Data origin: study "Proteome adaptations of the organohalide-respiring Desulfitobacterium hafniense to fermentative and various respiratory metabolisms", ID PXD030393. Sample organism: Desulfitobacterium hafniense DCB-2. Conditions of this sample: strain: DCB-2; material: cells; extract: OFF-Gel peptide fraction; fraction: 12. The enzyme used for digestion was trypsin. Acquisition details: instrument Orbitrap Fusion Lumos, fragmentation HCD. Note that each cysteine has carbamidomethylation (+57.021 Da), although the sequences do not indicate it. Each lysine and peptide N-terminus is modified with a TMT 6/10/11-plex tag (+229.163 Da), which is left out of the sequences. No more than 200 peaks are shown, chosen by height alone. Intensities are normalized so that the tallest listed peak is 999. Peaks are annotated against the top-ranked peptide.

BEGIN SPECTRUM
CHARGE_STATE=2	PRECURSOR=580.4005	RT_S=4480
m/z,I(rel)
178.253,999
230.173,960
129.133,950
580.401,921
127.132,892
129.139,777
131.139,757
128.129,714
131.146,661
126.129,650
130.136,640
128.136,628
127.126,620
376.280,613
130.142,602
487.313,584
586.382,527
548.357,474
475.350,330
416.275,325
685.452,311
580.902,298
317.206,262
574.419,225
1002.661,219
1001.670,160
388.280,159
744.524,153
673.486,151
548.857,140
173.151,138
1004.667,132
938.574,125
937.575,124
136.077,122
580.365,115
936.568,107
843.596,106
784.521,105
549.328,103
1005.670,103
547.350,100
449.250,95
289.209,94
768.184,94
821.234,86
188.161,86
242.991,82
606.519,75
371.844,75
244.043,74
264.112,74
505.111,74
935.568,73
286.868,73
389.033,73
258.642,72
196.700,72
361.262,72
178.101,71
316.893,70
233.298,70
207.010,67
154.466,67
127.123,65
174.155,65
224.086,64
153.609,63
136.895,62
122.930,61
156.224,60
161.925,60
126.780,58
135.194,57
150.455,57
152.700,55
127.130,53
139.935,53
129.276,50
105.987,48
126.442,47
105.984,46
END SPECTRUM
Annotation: 376.280 (y1), 475.350 (y2), 574.419 (y3), 673.486 (y4), 744.524 (y5), 843.596 (y6), 317.206 (b1), 416.275 (b2), 487.313 (b3), 586.382 (b4), 685.452 (b5), 784.521 (b6), 289.209 (a1), 388.280 (a2), 580.401 (precursor^2), 230.173 (intact tag), 126.129 (reporter), 127.123 (reporter), 127.126 (reporter), 127.130 (reporter), 127.132 (reporter), 128.129 (reporter), 128.136 (reporter), 129.133 (reporter), 129.139 (reporter), 130.136 (reporter), 130.142 (reporter), 131.139 (reporter), 131.146 (reporter), 580.902 (precursor^2 iso1)
Hits:
* SVAVVVK | secure
Chemical formula: C48[13C]8H100N10[15N]2O13 | Intensity explained: 71% | Taxon: Desulfitobacterium hafniense | Specificity: one end was not made by the enzyme